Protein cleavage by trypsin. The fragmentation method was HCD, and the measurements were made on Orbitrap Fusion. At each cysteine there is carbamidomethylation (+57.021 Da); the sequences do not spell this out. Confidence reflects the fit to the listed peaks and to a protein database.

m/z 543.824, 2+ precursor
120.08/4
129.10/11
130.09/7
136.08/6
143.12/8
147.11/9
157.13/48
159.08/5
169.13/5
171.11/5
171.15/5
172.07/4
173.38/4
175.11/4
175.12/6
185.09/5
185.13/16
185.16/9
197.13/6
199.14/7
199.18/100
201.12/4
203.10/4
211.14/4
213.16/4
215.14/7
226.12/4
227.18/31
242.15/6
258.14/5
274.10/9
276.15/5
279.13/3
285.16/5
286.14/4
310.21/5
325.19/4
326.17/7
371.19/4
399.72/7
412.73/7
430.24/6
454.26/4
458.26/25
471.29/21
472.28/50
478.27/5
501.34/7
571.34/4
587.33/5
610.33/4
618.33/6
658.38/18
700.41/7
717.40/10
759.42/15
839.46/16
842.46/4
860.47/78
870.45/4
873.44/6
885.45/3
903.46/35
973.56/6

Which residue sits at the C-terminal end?
K, that is, lysine.

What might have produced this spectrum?
#1 IITTSVPVEK (99%)

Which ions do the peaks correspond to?
129.10 y1-H2O
130.09 y1-NH3
147.11 y1
169.13 internal VP-CO
175.11 internal TT-CO
185.09 internal TT-H2O
197.13 internal VP
199.18 a2
203.10 internal TT
215.14 internal IT
227.18 b2
258.14 y2-H2O
276.15 y2
310.21 b3-H2O
326.17 internal PVE
454.26 y4-H2O
472.28 y4
478.27 y9-H2O++
571.34 y5
658.38 y6
759.42 y7
842.46 y8-H2O
860.47 y8
973.56 y9

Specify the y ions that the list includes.
y1, y2, y4, y5, y6, y7, y8 and y9.